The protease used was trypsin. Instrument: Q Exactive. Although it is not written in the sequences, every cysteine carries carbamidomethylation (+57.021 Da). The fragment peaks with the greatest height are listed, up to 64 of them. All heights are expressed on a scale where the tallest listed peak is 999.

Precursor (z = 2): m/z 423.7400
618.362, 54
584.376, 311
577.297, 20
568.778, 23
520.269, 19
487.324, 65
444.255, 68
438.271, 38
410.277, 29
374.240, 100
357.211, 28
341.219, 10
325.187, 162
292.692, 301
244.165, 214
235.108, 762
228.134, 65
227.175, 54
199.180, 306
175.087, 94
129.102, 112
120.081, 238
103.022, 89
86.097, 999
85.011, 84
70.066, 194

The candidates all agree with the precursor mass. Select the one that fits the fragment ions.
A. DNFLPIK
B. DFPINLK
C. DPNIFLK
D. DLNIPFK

The answer is B, DFPINLK. b and y ions matched: 0 for A, 5 for B, 0 for C and 1 for D.

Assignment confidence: strong, 90%
Fragment annotation: 86.097 imm. L/I | 235.108 a2 | 584.376 y5 | 292.692 y5^2 | 120.081 imm. F | 244.165 y4^2 | 70.066 imm. P | 325.187 int(PIN) | 129.102 y1-H2O | 374.240 y3 | 487.324 y4 | 228.134 int(IN) | 438.271 int(PINL) | 357.211 y3-NH3 | 341.219 int(INL)